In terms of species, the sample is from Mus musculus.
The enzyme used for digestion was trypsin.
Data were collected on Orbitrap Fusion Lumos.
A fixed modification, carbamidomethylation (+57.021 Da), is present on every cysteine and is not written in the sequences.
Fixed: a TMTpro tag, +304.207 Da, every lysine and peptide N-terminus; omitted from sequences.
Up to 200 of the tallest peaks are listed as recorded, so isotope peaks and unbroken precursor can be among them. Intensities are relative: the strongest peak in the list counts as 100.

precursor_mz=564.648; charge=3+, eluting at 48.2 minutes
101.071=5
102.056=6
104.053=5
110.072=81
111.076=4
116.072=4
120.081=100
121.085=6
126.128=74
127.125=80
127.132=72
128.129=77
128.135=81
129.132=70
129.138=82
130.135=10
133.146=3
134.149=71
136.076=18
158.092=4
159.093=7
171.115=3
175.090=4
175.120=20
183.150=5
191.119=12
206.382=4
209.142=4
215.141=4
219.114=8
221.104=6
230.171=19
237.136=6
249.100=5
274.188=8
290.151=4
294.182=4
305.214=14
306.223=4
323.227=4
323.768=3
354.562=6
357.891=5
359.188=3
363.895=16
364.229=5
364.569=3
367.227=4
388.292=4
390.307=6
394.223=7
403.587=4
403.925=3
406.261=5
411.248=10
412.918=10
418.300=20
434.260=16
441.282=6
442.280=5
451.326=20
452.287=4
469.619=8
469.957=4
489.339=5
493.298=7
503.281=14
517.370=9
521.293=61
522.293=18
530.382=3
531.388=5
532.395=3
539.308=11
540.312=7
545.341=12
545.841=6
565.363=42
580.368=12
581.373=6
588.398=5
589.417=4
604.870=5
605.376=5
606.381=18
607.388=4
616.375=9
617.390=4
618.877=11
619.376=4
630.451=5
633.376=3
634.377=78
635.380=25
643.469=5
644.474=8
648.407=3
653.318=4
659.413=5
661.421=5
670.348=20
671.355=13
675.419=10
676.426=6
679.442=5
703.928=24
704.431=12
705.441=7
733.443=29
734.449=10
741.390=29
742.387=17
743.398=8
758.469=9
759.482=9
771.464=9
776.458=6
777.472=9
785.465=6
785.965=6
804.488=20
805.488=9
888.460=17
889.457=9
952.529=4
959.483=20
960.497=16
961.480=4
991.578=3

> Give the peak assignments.
175.120 [y1 +R] | 274.188 [y2 +V] | 411.248 [y3 +H] | 539.308 [y4 +Q] | 670.348 [y5 +M] | 741.390 [y6 +A] | 888.460 [y7 +F] | 959.483 [y8 +A] | 434.260 [b1 +E] | 521.293 [b2 +S] | 634.377 [b3 +L] | 733.443 [b4 +V] | 804.488 [b5 +A] | 158.092 [y1-NH3] | 394.223 [y3-NH3] | 653.318 [y5-NH3] | 503.281 [b2-H2O] | 616.375 [b3-H2O] | 406.261 [a1] | 493.298 [a2] | 606.381 [a3] | 171.115 [VA internal] | 191.119 [AF-CO internal] | 209.142 [HV-CO internal] | 219.114 [AF internal] | 237.136 [HV internal] | 290.151 [AFA internal] | 101.071 [Q immonium] | 102.056 [E immonium] | 104.053 [M immonium] | 110.072 [H immonium] | 120.081 [F immonium] | 305.214 [intact tag] | 126.128 [reporter ion] | 127.125 [reporter ion] | 127.132 [reporter ion] | 128.129 [reporter ion] | 128.135 [reporter ion] | 129.132 [reporter ion] | 129.138 [reporter ion] | 130.135 [reporter ion] | 133.146 [reporter ion] | 134.149 [reporter ion] | 111.076 [H immonium M+1] | 121.085 [F immonium M+1] | 522.293 [b2 M+1] | 540.312 [y4 M+1] | 607.388 [a3 M+1] | 635.380 [b3 M+1] | 671.355 [y5 M+1] | 734.449 [b4 M+1] | 742.387 [y6 M+1] | 805.488 [b5 M+1] | 889.457 [y7 M+1]

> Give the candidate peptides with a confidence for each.
1. ESLVAFAMQHVR - almost certain, 99%

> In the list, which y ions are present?
y1, y2, y3, y4, y5, y6, y7 and y8.

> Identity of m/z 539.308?
Peak m/z 539.308 -> y4: the last 4 residues (QHVR), charge 1+.